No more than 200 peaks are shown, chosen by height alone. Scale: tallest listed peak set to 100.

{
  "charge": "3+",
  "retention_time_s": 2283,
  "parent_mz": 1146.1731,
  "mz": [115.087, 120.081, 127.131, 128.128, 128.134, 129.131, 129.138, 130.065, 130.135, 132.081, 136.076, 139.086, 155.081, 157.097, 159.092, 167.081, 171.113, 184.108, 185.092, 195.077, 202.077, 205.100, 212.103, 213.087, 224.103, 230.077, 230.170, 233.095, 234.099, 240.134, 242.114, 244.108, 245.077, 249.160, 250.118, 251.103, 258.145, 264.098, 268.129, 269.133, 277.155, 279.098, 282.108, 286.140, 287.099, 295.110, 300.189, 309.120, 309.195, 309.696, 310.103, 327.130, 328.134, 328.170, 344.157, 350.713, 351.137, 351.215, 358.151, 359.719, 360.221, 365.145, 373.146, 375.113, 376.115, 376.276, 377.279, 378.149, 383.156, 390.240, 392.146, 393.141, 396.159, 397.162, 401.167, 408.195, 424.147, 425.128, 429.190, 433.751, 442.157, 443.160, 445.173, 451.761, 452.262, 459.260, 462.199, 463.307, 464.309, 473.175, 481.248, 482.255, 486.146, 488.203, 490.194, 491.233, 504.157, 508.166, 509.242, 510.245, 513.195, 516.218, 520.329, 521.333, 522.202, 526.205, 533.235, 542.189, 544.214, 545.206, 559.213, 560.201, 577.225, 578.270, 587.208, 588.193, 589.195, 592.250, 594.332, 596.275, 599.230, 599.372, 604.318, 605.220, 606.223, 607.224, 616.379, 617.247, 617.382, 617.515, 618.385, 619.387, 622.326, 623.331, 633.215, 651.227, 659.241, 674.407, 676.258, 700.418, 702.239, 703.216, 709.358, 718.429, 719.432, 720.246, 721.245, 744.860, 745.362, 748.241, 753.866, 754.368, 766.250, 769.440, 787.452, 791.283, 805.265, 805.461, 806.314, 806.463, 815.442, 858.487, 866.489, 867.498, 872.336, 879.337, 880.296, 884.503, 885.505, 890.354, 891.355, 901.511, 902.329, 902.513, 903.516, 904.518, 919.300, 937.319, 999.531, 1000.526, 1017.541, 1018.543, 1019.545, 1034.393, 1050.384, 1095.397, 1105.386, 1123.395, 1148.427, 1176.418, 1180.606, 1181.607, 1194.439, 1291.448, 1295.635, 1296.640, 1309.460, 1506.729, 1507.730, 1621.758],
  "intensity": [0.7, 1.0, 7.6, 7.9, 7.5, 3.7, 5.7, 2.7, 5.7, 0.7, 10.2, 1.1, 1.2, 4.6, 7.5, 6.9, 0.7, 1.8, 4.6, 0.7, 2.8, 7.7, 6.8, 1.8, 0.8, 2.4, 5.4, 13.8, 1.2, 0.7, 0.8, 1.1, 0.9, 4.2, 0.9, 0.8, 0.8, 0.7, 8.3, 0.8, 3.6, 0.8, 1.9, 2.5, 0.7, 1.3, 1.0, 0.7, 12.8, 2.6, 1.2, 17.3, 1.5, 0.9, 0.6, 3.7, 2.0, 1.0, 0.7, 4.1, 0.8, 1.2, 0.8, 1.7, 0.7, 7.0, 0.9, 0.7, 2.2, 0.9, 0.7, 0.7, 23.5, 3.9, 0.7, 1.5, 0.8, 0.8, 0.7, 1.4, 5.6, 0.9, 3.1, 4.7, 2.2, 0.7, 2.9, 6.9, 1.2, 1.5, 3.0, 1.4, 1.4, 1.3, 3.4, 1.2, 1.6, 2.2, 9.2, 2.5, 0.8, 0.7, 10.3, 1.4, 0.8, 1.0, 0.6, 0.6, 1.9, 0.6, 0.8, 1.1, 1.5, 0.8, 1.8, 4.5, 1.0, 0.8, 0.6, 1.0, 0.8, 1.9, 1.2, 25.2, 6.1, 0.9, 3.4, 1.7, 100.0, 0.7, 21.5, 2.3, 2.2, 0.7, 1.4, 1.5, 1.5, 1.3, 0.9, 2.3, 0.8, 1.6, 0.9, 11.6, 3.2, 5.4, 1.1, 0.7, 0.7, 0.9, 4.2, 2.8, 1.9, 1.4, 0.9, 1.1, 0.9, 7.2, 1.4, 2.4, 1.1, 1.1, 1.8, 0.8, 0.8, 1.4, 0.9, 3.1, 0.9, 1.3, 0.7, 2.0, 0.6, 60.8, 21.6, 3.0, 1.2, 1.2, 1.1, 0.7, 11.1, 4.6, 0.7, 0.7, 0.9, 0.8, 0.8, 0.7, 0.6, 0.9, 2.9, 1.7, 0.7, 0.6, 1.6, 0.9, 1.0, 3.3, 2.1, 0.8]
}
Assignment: TMYIISGDDEFDGGGWADPNDYDPSTPGSK(tmt) 0.99
Mods: a TMT 6/10/11-plex tag on K30
Molecular formula: C147[13C]4H215N34[15N]O55S
Calculated mass: 3435.4928 Da
Precursor error: +1.4 ppm
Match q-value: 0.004
Source protein: OmpA family protein (EU348_05915, A0A411DK75)
Location: 224-253
Observed mass: 3435.497 Da
Residues whose order the peaks leave open: T1-M2, G7-A17, P19-N20
Assignments: 376.276 (y_1); 463.307 (y_2); 520.329 (y_3); 617.382 (y_4); 309.195 (y_4²⁺); 718.429 (y_5); 359.719 (y_5²⁺); 805.461 (y_6); 902.513 (y_7); 451.761 (y_7²⁺); 1017.541 (y_8); 1180.606 (y_9); 1295.635 (y_10); 1506.729 (y_12); 753.866 (y_12²⁺); 1621.758 (y_13); 233.095 (b_2); 396.159 (b_3); 509.242 (b_4); 622.326 (b_5); 709.358 (b_6); 599.372 (y_4-H2O); 300.189 (y_4-H2O²⁺); 700.418 (y_5-H2O); 350.713 (y_5-H2O²⁺); 787.452 (y_6-H2O); 884.503 (y_7-H2O); 999.531 (y_8-H2O); 744.860 (y_12-H2O²⁺); 378.149 (b_3-H2O); 491.233 (b_4-H2O); 604.318 (b_5-H2O); 205.100 (a_2); 481.248 (a_4); 594.332 (a_5); 155.081 (internal-PG); 157.097 (internal-PS-CO); 167.081 (internal-PS-H2O); 184.108 (internal-PN-CO); 185.092 (internal-PS); 212.103 (internal-PN); 213.087 (internal-DP); 224.103 (internal-PGS-H2O); 230.077 (internal-ND); 240.134 (internal-ISG-H2O); 242.114 (internal-PGS); 244.108 (internal-GW); 245.077 (internal-DE); 249.160 (internal-YI-CO); 251.103 (internal-DY-CO); 258.145 (internal-ISG); 268.129 (internal-PST-H2O); 277.155 (internal-YI); 279.098 (internal-DY); 286.140 (internal-PST); 287.099 (internal-DGGG); 295.110 (internal-MY); 327.130 (internal-DPN); 358.151 (internal-GGGW); 375.113 (internal-SGDD); 390.240 (internal-YII); 392.146 (internal-DEF); 393.141 (internal-NDY); 401.167 (internal-DPST); 408.195 (internal-MYI); 442.157 (internal-DPND); 490.194 (internal-PNDY); 508.166 (internal-NDYD); 605.220 (internal-PNDYD); 120.081 (imm(F)); 136.076 (imm(Y)); 159.092 (imm(W)); 230.170 (whole tag); 127.131 (tag reporter); 128.128 (tag reporter); 128.134 (tag reporter); 129.131 (tag reporter); 129.138 (tag reporter); 130.135 (tag reporter); 234.099 (b_2 13C); 269.133 (internal-PST-H2O 13C); 309.696 (y_4²⁺ 13C); 328.134 (internal-DPN 13C); 351.215 (y_5-H2O²⁺ 13C); 360.221 (y_5²⁺ 13C); 376.115 (internal-SGDD 13C); 377.279 (y_1 13C); 397.162 (b_3 13C); 443.160 (internal-DPND 13C); 452.262 (y_7²⁺ 13C); 464.309 (y_2 13C); 482.255 (a_4 13C); 510.245 (b_4 13C); 521.333 (y_3 13C); 606.223 (internal-PNDYD 13C); 607.224 (internal-PNDYD 13C2); 618.385 (y_4 13C); 619.387 (y_4 13C2); 623.331 (b_5 13C); 719.432 (y_5 13C); 745.362 (y_12-H2O²⁺ 13C); 754.368 (y_12²⁺ 13C); 806.463 (y_6 13C); 885.505 (y_7-H2O 13C); 903.516 (y_7 13C); 904.518 (y_7 13C2); 1000.526 (y_8-H2O 13C); 1018.543 (y_8 13C); 1019.545 (y_8 13C2); 1181.607 (y_9 13C); 1296.640 (y_10 13C); 1507.730 (y_12 13C)

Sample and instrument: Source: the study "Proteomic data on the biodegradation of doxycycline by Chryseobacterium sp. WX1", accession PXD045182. Biological source: Chryseobacterium sp. P567. Sample details: strain: WX1; material: cells; time: 24 h; medium: doxycycline degradation medium. The proteins underwent trypsin digestion. Instrument used: Orbitrap Exploris 480. Fragmentation used: HCD.